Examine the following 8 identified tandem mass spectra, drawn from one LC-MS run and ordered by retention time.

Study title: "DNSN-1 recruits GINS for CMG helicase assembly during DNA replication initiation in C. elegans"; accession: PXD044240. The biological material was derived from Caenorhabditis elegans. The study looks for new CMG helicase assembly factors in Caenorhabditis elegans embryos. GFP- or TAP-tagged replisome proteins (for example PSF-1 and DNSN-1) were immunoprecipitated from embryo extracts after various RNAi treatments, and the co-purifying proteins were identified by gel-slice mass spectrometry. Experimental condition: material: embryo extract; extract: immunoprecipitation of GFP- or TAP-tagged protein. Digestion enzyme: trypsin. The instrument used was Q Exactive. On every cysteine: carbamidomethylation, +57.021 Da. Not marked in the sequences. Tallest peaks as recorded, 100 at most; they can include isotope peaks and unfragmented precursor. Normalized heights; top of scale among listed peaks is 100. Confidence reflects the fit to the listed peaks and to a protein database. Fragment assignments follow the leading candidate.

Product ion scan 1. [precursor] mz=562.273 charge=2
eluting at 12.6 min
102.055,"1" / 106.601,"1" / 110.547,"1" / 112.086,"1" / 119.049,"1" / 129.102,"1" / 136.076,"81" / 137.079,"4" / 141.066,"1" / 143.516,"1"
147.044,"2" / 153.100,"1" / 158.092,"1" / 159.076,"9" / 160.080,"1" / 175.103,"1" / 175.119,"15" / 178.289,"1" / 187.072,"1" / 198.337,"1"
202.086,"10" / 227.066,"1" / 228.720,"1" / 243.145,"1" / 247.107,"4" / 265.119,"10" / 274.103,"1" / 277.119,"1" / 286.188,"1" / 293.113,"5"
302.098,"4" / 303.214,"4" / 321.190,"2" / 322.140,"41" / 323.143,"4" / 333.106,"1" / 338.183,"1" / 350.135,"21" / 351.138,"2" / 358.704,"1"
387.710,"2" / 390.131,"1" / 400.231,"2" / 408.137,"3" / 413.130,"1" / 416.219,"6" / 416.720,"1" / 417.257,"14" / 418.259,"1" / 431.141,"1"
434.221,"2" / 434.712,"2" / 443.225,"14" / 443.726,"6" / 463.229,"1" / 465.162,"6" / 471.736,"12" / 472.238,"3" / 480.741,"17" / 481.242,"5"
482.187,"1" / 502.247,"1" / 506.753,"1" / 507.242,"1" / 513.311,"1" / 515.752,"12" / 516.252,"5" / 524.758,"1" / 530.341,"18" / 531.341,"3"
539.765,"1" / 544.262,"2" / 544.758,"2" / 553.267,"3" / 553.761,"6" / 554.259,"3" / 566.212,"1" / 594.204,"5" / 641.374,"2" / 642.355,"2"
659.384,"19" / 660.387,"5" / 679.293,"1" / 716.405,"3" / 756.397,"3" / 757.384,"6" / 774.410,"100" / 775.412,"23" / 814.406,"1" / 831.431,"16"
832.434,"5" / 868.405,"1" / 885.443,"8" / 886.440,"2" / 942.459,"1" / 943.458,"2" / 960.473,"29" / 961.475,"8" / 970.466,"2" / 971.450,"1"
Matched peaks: 102.055 [imm. E]; 112.086 [imm. R-NH3]; 129.102 [y1-H2O]; 136.076 [imm. Y]; 137.079 [imm. Y M+1]; 159.076 [internal EG-CO]; 160.080 [internal EG-CO M+1]; 187.072 [internal EG]; 265.119 [a2]; 293.113 [b2]; 302.098 [internal EGD]; 321.190 [y5-H2O++]; 322.140 [a3]; 323.143 [a3 M+1]; 350.135 [b3]; 351.138 [b3 M+1]; 387.710 [y6++]; 416.219 [y7++]; 416.720 [y7++ M+1]; 465.162 [b4]; 471.736 [y8-H2O++]; 472.238 [y8-H2O++ M+1]; 480.741 [y8++]; 481.242 [y8++ M+1]; 553.267 [p-H2O++]; 553.761 [p-NH3++]; 554.259 [p-NH3++ M+1]; 641.374 [y5-H2O]; 642.355 [y5-NH3]; 659.384 [y5]; 660.387 [y5 M+1]; 756.397 [y6-H2O]; 757.384 [y6-NH3]; 774.410 [y6]; 775.412 [y6 M+1]; 814.406 [y7-NH3]; 831.431 [y7]; 832.434 [y7 M+1]; 942.459 [y8-H2O]; 960.473 [y8]; 961.475 [y8 M+1]
Ranked matches:
#1 YEGDRQLDK 85%
#2 YEGDQRLDK 10%
Elemental formula: C47H74N14O18 | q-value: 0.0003

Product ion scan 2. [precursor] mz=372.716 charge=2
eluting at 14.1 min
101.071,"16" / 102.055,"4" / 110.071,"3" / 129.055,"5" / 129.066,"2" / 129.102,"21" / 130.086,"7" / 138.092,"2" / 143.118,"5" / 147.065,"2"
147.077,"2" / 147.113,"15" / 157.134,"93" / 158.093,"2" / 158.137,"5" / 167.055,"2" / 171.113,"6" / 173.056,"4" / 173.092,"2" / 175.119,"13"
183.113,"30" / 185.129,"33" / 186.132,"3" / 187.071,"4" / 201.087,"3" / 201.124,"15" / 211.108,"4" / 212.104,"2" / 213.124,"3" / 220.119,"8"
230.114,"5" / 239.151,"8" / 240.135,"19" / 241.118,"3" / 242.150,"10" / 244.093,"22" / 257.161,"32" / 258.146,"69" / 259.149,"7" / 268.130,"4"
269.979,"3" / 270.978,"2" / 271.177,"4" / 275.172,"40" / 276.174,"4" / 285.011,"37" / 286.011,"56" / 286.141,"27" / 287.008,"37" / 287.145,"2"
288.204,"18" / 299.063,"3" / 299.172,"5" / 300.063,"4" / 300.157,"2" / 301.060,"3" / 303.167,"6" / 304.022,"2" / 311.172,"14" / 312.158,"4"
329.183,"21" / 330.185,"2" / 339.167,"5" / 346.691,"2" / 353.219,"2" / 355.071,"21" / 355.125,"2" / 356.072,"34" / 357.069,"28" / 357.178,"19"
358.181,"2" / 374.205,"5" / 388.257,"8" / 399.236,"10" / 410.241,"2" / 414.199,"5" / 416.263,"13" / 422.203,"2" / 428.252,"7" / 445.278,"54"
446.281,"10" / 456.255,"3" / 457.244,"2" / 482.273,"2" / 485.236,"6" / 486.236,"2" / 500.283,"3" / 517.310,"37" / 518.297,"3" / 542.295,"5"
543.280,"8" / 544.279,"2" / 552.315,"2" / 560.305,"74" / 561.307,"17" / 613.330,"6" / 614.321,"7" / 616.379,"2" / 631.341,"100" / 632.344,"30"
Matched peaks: 101.071 [imm. Q]; 129.102 [y1-H2O]; 130.086 [y1-NH3]; 143.118 [internal GL-CO]; 147.113 [y1]; 157.134 [a2]; 158.137 [a2 M+1]; 171.113 [internal GL]; 173.056 [internal DG]; 185.129 [b2]; 186.132 [b2 M+1]; 187.071 [internal AD]; 242.150 [internal LQ]; 244.093 [internal ADG]; 257.161 [y2-H2O]; 258.146 [y2-NH3]; 259.149 [y2-NH3 M+1]; 275.172 [y2]; 276.174 [y2 M+1]; 286.141 [internal DGL]; 287.145 [internal DGL M+1]; 299.172 [internal GLQ]; 300.157 [b3]; 329.183 [a4]; 330.185 [a4 M+1]; 339.167 [b4-H2O]; 357.178 [b4]; 358.181 [b4 M+1]; 388.257 [y3]; 414.199 [internal DGLQ]; 428.252 [y4-NH3]; 445.278 [y4]; 446.281 [y4 M+1]; 542.295 [y5-H2O]; 543.280 [y5-NH3]; 544.279 [y5-NH3 M+1]; 560.305 [y5]; 561.307 [y5 M+1]; 613.330 [y6-H2O]; 614.321 [y6-NH3]; 631.341 [y6]; 632.344 [y6 M+1]
Ranked matches:
#1 LADGLQK 99%
Elemental formula: C32H57N9O11

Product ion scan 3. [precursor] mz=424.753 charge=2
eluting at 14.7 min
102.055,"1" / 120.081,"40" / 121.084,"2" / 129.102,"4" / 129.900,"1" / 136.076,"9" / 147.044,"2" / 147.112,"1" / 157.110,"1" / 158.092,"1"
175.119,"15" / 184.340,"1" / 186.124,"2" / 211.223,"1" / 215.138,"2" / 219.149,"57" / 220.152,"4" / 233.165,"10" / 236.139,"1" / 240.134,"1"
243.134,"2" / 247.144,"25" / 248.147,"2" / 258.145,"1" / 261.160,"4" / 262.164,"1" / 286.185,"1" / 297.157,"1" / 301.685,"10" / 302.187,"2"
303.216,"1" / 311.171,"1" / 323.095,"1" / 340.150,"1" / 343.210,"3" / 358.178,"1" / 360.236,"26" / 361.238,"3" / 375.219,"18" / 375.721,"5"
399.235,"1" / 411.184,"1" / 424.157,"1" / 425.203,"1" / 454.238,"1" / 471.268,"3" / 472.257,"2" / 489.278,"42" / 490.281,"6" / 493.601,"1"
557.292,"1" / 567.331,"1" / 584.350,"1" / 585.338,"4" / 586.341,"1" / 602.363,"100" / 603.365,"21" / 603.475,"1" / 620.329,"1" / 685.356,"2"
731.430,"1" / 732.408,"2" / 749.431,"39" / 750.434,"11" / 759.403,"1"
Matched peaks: 102.055 [imm. E]; 120.081 [imm. F]; 121.084 [imm. F M+1]; 157.110 [y1-H2O]; 158.092 [y1-NH3]; 175.119 [y1]; 186.124 [internal GK]; 215.138 [internal LE-CO]; 219.149 [a2]; 220.152 [a2 M+1]; 233.165 [internal FL-CO]; 236.139 [y4-H2O++]; 243.134 [internal LE]; 247.144 [b2]; 248.147 [b2 M+1]; 261.160 [internal FL]; 262.164 [internal FL M+1]; 286.185 [y2-NH3]; 301.685 [y5++]; 302.187 [y5++ M+1]; 303.216 [y2]; 343.210 [y3-NH3]; 360.236 [y3]; 361.238 [y3 M+1]; 375.219 [y6++]; 375.721 [y6++ M+1]; 471.268 [y4-H2O]; 472.257 [y4-NH3]; 584.350 [y5-H2O]; 585.338 [y5-NH3]; 586.341 [y5-NH3 M+1]; 602.363 [y5]; 603.365 [y5 M+1]; 732.408 [y6-NH3]; 749.431 [y6]; 750.434 [y6 M+1]
Ranked matches:
#1 VFLEGKR 99%
Elemental formula: C39H65N11O10 | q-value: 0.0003

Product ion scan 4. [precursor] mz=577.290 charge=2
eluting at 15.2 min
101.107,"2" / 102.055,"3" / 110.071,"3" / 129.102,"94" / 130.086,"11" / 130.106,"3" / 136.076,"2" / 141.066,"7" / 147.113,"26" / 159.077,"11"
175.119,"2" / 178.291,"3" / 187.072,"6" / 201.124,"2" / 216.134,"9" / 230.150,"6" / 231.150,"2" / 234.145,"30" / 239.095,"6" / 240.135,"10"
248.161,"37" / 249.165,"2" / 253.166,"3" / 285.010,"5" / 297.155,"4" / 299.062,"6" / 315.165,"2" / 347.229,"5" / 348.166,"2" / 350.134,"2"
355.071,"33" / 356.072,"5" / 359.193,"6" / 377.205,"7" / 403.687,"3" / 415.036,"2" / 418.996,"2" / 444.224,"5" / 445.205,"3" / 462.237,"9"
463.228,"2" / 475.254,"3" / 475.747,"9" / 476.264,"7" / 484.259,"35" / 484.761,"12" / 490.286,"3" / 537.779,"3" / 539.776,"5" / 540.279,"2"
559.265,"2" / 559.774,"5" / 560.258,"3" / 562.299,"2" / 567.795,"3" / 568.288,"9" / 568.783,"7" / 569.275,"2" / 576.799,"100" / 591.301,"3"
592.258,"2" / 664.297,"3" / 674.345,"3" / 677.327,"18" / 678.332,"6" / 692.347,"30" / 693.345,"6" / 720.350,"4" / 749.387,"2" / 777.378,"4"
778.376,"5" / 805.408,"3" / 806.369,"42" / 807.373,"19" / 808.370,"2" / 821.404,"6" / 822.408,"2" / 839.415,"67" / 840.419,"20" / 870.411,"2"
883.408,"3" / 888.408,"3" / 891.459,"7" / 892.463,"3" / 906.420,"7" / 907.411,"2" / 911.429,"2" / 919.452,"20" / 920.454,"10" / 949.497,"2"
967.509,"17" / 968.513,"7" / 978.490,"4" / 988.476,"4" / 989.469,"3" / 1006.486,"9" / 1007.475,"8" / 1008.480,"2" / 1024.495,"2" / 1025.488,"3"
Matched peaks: 101.107 [imm. K]; 102.055 [imm. E]; 129.102 [y1-H2O]; 130.086 [y1-NH3]; 130.106 [y1-H2O M+1]; 147.113 [y1]; 159.077 [a2]; 187.072 [b2]; 201.124 [internal SL]; 230.150 [y2-H2O]; 248.161 [y2]; 249.165 [y2 M+1]; 297.155 [b3-H2O]; 315.165 [b3]; 350.134 [internal FDS]; 359.193 [y3-H2O]; 377.205 [y3]; 444.224 [b4-H2O]; 445.205 [b4-NH3]; 462.237 [b4]; 475.254 [y8-H2O++]; 475.747 [y8-NH3++]; 484.259 [y8++]; 484.761 [y8++ M+1]; 490.286 [y4]; 539.776 [y9-H2O++]; 540.279 [y9-H2O++ M+1]; 568.288 [p-H2O++]; 664.297 [b6]; 674.345 [y6-H2O]; 692.347 [y6]; 693.345 [y6 M+1]; 749.387 [a7]; 777.378 [b7]; 821.404 [y7-H2O]; 822.408 [y7-H2O M+1]; 839.415 [y7]; 840.419 [y7 M+1]; 888.408 [b8-H2O]; 906.420 [b8]; 949.497 [y8-H2O]; 967.509 [y8]; 968.513 [y8 M+1]; 1007.475 [b9]; 1008.480 [b9 M+1]
Ranked matches:
#1 GEKFDSLETK 99%
Elemental formula: C50H80N12O19 | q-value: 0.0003

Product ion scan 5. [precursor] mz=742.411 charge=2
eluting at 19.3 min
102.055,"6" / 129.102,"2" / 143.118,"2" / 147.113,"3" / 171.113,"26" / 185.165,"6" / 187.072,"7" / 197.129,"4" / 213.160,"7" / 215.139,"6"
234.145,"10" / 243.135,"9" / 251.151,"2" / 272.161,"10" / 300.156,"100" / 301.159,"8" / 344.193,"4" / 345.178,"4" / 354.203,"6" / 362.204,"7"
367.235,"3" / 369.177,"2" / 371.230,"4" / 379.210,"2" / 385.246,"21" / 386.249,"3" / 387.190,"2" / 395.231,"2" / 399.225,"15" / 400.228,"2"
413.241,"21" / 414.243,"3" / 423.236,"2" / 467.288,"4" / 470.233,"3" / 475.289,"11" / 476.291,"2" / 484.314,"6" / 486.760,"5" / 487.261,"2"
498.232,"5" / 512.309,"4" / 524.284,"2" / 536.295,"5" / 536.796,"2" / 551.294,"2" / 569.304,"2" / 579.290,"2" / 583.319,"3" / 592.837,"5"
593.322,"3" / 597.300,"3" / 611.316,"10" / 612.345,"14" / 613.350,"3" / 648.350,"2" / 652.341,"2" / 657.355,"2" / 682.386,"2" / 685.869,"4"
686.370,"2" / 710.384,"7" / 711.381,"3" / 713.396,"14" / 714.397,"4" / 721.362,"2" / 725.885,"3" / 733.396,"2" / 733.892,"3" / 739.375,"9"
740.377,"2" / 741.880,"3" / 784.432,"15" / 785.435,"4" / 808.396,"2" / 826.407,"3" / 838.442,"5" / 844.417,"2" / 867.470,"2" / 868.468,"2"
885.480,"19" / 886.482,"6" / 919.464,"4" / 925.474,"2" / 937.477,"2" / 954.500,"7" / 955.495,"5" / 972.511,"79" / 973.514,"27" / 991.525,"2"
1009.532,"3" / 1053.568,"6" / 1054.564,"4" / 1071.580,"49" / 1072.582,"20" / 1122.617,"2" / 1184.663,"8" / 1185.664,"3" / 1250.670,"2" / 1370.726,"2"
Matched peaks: 102.055 [imm. E]; 129.102 [y1-H2O]; 143.118 [a2]; 147.113 [y1]; 171.113 [b2]; 185.165 [internal IV-CO]; 187.072 [internal GE]; 213.160 [internal IV]; 215.139 [internal EI-CO]; 234.145 [y2]; 243.135 [internal EI]; 251.151 [internal HL]; 272.161 [a3]; 300.156 [b3]; 301.159 [b3 M+1]; 344.193 [y3-H2O]; 345.178 [y3-NH3]; 362.204 [y3]; 379.210 [internal HLQ]; 385.246 [a4]; 386.249 [a4 M+1]; 395.231 [b4-H2O]; 399.225 [internal GEIV]; 400.228 [internal GEIV M+1]; 413.241 [b4]; 414.243 [b4 M+1]; 423.236 [internal ATHL]; 475.289 [y4]; 476.291 [y4 M+1]; 484.314 [a5]; 486.760 [y9++]; 487.261 [y9++ M+1]; 512.309 [b5]; 536.295 [y10++]; 536.796 [y10++ M+1]; 592.837 [y11++]; 612.345 [y5]; 613.350 [y5 M+1]; 648.350 [y12-H2O++]; 657.355 [y12++]; 685.869 [y13++]; 686.370 [y13++ M+1]; 713.396 [y6]; 714.397 [y6 M+1]; 733.892 [p-NH3++]; 784.432 [y7]; 785.435 [y7 M+1]; 867.470 [y8-H2O]; 868.468 [y8-H2O M+1]; 885.480 [y8]; 886.482 [y8 M+1]; 954.500 [y9-H2O]; 972.511 [y9]; 973.514 [y9 M+1]; 991.525 [b10-H2O]; 1009.532 [b10]; 1053.568 [y10-H2O]; 1054.564 [y10-H2O M+1]; 1071.580 [y10]; 1072.582 [y10 M+1]; 1122.617 [b11]; 1184.663 [y11]; 1185.664 [y11 M+1]; 1250.670 [b12]; 1370.726 [y13]
Ranked matches:
#1 LGEIVSTATHLQSK 99%
Elemental formula: C64H110N18O22 | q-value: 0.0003

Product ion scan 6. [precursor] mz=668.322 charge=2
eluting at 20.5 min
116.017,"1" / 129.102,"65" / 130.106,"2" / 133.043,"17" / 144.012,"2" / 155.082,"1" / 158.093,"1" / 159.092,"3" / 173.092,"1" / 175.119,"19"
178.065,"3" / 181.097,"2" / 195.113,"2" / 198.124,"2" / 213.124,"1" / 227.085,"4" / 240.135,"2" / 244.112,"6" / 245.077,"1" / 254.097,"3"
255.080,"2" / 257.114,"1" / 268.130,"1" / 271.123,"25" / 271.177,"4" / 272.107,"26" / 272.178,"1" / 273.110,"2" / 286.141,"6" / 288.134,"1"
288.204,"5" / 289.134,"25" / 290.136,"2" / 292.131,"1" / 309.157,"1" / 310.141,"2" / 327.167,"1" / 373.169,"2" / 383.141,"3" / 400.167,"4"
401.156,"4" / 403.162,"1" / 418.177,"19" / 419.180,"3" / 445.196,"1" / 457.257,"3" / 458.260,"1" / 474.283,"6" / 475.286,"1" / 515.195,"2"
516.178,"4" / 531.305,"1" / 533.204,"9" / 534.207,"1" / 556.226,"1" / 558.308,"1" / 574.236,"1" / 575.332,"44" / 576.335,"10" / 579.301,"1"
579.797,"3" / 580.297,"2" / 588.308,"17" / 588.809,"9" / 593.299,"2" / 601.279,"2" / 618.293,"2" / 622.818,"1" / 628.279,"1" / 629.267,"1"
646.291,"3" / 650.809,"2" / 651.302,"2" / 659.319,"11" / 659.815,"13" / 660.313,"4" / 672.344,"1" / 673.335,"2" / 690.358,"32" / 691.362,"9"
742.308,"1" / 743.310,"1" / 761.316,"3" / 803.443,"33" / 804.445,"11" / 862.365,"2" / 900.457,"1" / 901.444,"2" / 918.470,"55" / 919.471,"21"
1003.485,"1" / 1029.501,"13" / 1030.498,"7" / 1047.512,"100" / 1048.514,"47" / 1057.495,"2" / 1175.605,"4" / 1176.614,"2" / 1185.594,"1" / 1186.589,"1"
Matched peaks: 133.043 [a1]; 158.093 [y1-NH3]; 159.092 [imm. W]; 175.119 [y1]; 245.077 [internal ED]; 271.123 [b2-H2O]; 271.177 [y2-NH3]; 272.107 [b2-NH3]; 272.178 [y2-NH3 M+1]; 273.110 [b2-NH3 M+1]; 288.134 [internal TW]; 288.204 [y2]; 289.134 [b2]; 290.136 [b2 M+1]; 400.167 [b3-H2O]; 403.162 [internal DTW]; 418.177 [b3]; 419.180 [b3 M+1]; 445.196 [internal DIDT]; 457.257 [y3-NH3]; 458.260 [y3-NH3 M+1]; 474.283 [y3]; 475.286 [y3 M+1]; 515.195 [b4-H2O]; 516.178 [b4-NH3]; 533.204 [b4]; 534.207 [b4 M+1]; 558.308 [y4-NH3]; 575.332 [y4]; 576.335 [y4 M+1]; 579.301 [y9-H2O++]; 579.797 [y9-NH3++]; 580.297 [y9-NH3++ M+1]; 588.308 [y9++]; 588.809 [y9++ M+1]; 618.293 [a5]; 628.279 [b5-H2O]; 629.267 [b5-NH3]; 646.291 [b5]; 659.319 [p-H2O++]; 659.815 [p-NH3++]; 660.313 [p-NH3++ M+1]; 672.344 [y5-H2O]; 673.335 [y5-NH3]; 690.358 [y5]; 691.362 [y5 M+1]; 743.310 [b6-H2O]; 761.316 [b6]; 803.443 [y6]; 804.445 [y6 M+1]; 862.365 [b7]; 900.457 [y7-H2O]; 901.444 [y7-NH3]; 918.470 [y7]; 919.471 [y7 M+1]; 1029.501 [y8-H2O]; 1030.498 [y8-H2O M+1]; 1047.512 [y8]; 1048.514 [y8 M+1]; 1175.605 [y9]; 1176.614 [y9 M+1]
Ranked matches:
#1 CKEDIDTWLR 99%
Elemental formula: C57H90N16O19S | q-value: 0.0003

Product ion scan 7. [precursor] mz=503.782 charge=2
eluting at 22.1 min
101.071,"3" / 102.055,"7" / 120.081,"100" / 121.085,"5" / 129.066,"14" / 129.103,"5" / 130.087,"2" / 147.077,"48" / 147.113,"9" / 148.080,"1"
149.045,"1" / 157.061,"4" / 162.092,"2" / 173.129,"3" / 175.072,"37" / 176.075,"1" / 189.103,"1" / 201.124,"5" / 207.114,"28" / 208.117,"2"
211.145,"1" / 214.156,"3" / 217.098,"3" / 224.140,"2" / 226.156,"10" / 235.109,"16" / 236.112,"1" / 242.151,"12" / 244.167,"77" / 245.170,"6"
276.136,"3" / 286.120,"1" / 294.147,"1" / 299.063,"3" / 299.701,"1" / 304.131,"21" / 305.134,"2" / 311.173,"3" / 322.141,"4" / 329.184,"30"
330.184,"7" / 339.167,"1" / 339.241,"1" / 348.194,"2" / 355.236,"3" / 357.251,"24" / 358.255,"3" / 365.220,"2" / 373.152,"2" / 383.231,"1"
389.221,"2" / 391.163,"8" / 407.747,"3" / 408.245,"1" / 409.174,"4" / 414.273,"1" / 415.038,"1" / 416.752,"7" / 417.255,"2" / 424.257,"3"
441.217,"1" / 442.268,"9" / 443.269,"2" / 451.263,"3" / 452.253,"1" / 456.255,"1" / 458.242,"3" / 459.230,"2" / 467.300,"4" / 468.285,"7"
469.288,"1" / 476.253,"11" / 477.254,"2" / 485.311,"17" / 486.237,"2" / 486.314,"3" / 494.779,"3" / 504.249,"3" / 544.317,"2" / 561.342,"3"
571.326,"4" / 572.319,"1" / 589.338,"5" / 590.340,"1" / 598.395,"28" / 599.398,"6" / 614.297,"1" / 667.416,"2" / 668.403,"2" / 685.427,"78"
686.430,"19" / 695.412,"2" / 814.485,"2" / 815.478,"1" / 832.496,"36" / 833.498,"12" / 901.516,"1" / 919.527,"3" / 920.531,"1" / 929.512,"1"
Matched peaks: 101.071 [imm. Q]; 120.081 [imm. F]; 121.085 [imm. F M+1]; 129.103 [y1-H2O]; 130.087 [y1-NH3]; 147.077 [a2]; 147.113 [y1]; 148.080 [a2 M+1]; 157.061 [b2-H2O]; 173.129 [internal SI-CO]; 175.072 [b2]; 176.075 [b2 M+1]; 201.124 [internal SI]; 207.114 [internal SF-CO]; 208.117 [internal SF-CO M+1]; 211.145 [internal LP]; 214.156 [internal IQ-CO]; 217.098 [internal SF-H2O]; 226.156 [y2-H2O]; 235.109 [internal SF]; 236.112 [internal SF M+1]; 242.151 [internal IQ]; 244.167 [y2]; 245.170 [y2 M+1]; 294.147 [a3]; 299.701 [y5++]; 304.131 [b3-H2O]; 305.134 [b3-H2O M+1]; 311.173 [internal SIQ-H2O]; 322.141 [b3]; 329.184 [internal SIQ]; 330.184 [internal FSI-H2O]; 339.241 [y3-H2O]; 348.194 [internal FSI]; 355.236 [internal IQL]; 357.251 [y3]; 358.255 [y3 M+1]; 391.163 [b4-H2O]; 407.747 [y7-H2O++]; 408.245 [y7-H2O++ M+1]; 409.174 [b4]; 416.752 [y7++]; 417.255 [y7++ M+1]; 442.268 [internal SIQL]; 443.269 [internal SIQL M+1]; 451.263 [y8-H2O++]; 467.300 [y4-H2O]; 468.285 [y4-NH3]; 469.288 [y4-NH3 M+1]; 476.253 [internal FSIQ]; 477.254 [internal FSIQ M+1]; 485.311 [y4]; 486.314 [y4 M+1]; 494.779 [p-H2O++]; 598.395 [y5]; 599.398 [y5 M+1]; 667.416 [y6-H2O]; 668.403 [y6-NH3]; 685.427 [y6]; 686.430 [y6 M+1]; 814.485 [y7-H2O]; 815.478 [y7-NH3]; 832.496 [y7]; 833.498 [y7 M+1]; 901.516 [y8-H2O]; 919.527 [y8]; 920.531 [y8 M+1]
Ranked matches:
#1 SSFSIQLPK 99%
Elemental formula: C46H75N11O14 | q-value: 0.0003

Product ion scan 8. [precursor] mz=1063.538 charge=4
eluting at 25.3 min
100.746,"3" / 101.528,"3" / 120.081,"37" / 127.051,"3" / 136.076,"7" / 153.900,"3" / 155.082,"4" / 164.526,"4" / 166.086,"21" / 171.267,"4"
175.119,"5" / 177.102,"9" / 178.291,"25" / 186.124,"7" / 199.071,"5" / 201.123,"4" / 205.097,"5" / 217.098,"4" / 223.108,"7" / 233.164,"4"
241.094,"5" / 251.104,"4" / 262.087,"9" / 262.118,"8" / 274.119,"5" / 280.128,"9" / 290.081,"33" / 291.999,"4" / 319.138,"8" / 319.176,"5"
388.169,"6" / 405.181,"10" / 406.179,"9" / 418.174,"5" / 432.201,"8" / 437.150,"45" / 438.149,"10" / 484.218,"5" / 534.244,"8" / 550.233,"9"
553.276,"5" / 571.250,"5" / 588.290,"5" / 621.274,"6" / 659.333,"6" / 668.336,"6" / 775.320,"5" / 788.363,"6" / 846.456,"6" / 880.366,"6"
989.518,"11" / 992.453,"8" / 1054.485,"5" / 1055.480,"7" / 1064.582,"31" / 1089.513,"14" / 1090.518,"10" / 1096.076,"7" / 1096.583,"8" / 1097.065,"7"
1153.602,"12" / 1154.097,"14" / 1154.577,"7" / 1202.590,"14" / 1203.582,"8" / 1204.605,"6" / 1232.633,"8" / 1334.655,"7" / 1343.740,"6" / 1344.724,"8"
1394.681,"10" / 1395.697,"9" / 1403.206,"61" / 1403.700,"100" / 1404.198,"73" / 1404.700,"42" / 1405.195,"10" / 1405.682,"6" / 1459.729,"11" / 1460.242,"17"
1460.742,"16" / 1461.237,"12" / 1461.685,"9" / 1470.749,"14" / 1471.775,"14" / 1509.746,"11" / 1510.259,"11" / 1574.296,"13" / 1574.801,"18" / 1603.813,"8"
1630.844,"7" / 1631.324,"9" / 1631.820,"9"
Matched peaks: 120.081 [imm. F]; 155.082 [internal GP]; 175.119 [y1]; 201.123 [internal SL]; 262.087 [a2]; 290.081 [b2]; 432.201 [y3]; 437.150 [b3]; 438.149 [b3 M+1]; 484.218 [internal DDRP]; 550.233 [b4]; 588.290 [y5]; 621.274 [b5]; 659.333 [y6]; 775.320 [b7-NH3]; 788.363 [y7]; 992.453 [b9]; 1089.513 [y10]; 1090.518 [y10 M+1]; 1096.076 [y20++]; 1096.583 [y20++ M+1]; 1153.602 [y21++]; 1154.097 [y21++ M+1]; 1202.590 [y11]; 1394.681 [y26-NH3++]; 1403.206 [y26++]; 1403.700 [y26++ M+1]; 1404.198 [y26++ M+2]; 1404.700 [y26++ M+3]; 1459.729 [y27++]; 1460.242 [y27++ M+1]; 1460.742 [y27++ M+2]; 1461.237 [y27++ M+3]; 1461.685 [y14]; 1630.844 [b15]
Ranked matches:
#1 CEFIAGNSLIEVIPSISDDRPIHLISGDIGPFEAGVPCR 90%
Elemental formula: C187H296N50O59S2 | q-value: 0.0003